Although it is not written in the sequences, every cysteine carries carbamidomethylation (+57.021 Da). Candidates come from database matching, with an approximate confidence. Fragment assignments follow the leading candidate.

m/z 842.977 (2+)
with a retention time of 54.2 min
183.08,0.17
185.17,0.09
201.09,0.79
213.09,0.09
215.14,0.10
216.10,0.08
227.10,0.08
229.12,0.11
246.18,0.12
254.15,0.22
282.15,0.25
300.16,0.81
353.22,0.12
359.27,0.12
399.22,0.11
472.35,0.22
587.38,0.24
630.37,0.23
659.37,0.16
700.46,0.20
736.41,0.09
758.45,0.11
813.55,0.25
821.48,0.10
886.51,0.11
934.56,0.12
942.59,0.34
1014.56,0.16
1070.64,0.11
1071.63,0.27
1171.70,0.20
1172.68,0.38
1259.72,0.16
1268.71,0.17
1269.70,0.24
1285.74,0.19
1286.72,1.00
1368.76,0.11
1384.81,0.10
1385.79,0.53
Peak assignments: 246.18 -> y(2), 359.27 -> y(3), 472.35 -> y(4), 587.38 -> y(5), 700.46 -> y(6), 813.55 -> y(7), 942.59 -> y(8), 1071.63 -> y(9), 1172.68 -> y(10), 1286.72 -> y(11), 1385.79 -> y(12), 201.09 -> b(2), 300.16 -> b(3), 399.22 -> b(4), 1268.71 -> y(11)-H2O, 1269.70 -> y(11)-NH3, 1368.76 -> y(12)-NH3, 183.08 -> b(2)-H2O, 282.15 -> b(3)-H2O, 216.10 -> int NT, 229.12 -> int LD
Shortlist:
1. EAVVNTQ(deam)ELLDLLVK 85%
2. EAVVN(deam)TQELLDLLVK 10%
The peaks do not settle the modification site.
Mods: deamidation on Q7
Formula: C75H129N17O26
Calculated monoisotopic mass: 1683.9295 Da
Backbone bonds with an ion: 12 of 14
Organism: Homo sapiens
Order not shown by the fragments: E1-A2, V14-K15

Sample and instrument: The biological source of the sample is Homo sapiens. Sample conditions: run type: fraction series; material: cell lysate tryptic digest; method: 2D SCX-RP UHPLC-MS/MS, short gradients; fraction: SCX 10 mM salt step. The protease used was trypsin. The fragmentation method was HCD.